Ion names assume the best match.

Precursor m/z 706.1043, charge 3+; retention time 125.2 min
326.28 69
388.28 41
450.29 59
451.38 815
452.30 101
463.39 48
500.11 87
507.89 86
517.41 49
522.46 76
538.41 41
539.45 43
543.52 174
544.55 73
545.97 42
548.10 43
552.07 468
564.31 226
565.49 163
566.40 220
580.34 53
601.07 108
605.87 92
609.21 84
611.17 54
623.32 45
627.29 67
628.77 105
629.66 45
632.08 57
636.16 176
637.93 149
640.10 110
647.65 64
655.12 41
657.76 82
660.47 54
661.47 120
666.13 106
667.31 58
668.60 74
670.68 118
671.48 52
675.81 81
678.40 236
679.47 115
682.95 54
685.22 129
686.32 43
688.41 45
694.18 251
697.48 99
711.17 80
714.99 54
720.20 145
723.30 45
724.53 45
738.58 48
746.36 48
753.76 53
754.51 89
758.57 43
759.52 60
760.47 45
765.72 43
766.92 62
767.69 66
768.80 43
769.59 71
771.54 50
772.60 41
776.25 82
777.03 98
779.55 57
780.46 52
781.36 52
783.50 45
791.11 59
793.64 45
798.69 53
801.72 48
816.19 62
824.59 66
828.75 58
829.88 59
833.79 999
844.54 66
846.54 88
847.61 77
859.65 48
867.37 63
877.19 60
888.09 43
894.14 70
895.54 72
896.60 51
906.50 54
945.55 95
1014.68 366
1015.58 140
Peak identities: y1 at 451.38 | y2 at 564.31 | y3 at 678.40 | y5 at 906.50 | y7++ at 552.07 | y9++ at 636.16 | b2 at 517.41 | b5 at 846.54 | b7 at 1014.68 | b7++ at 507.89 | b9++ at 605.87 | b11++ at 720.20 | b12++ at 777.03 | b13++ at 833.79 | b10-H2O++ or y3-NH3 at 661.47 | b10++ or y10-H2O++ at 670.68 | y1 isotope at 452.30 | b7 isotope at 1015.58
Peptide: [TMTpro]-LVLESPAPVEVNLK[TMTpro]
ID confidence: 99%
Chemical formula: C85[13C]14H168N18[15N]4O27
Monoisotopic mass: 2115.2800 Da
Bonds covered: 7 of 13
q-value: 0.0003
Protein match: E3 ubiquitin-protein ligase TRAIP (TRAIP, Q9BWF2)
Measured neutral mass: 2115.291 Da
Stretches of unproven order: L1-V2, L3-S5, P6-A7, P8-V9, E10-V11

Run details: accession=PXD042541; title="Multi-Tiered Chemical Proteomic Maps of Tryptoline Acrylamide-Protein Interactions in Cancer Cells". Sample organism: Homo sapiens. Protein cleavage by trypsin. Frag. method: CID. MS2 resolution: low (0.5 m/z tolerance).